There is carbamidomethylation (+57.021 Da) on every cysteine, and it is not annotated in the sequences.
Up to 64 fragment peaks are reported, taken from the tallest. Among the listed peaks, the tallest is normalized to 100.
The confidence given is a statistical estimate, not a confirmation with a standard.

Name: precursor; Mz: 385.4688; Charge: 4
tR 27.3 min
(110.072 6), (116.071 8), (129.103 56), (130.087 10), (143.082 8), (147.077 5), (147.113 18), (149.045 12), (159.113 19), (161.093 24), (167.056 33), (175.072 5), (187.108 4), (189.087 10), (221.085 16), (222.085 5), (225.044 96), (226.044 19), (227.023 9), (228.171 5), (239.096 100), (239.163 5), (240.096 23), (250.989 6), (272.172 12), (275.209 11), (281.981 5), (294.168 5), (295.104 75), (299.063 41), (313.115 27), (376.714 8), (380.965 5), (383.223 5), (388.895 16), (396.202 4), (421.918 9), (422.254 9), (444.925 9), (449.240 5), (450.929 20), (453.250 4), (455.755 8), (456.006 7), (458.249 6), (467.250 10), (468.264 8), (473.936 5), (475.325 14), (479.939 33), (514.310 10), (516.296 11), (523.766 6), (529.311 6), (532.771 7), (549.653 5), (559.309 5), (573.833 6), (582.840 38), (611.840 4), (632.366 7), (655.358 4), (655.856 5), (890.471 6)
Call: TSSVHRPPAMTVKK (confidence 0.99)
Mods: none; Molecular formula: C66H115N21O19S; Error: +4.0 ppm; Backbone bonds with an ion: 9 of 13; Protein's organism: Homo sapiens; Observed mass: 1537.846 Da
Assigned peaks: 147.113 -> y1 +K | 275.209 -> y2 +K | 475.325 -> y4 +TV | 159.113 -> y4+++ | 514.310 -> y9++ | 582.840 -> y10++ +H | 388.895 -> y10+++ | 421.918 -> y11+++ +V | 450.929 -> y12+++ +S | 479.939 -> y13+++ +S | 189.087 -> b2 +TS | 467.250 -> b9++ | 532.771 -> b10++ +M | 129.103 -> y1-H2O | 130.087 -> y1-NH3 | 573.833 -> y10-H2O++ | 458.249 -> b9-H2O++ | 523.766 -> b10-H2O++ | 161.093 -> a2 | 380.965 -> p-H2O++++ | 422.254 -> internal RPPA | 110.072 -> H immonium

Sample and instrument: The sample comes from Homo sapiens. enzyme=trypsin. Fragmentation mode: HCD.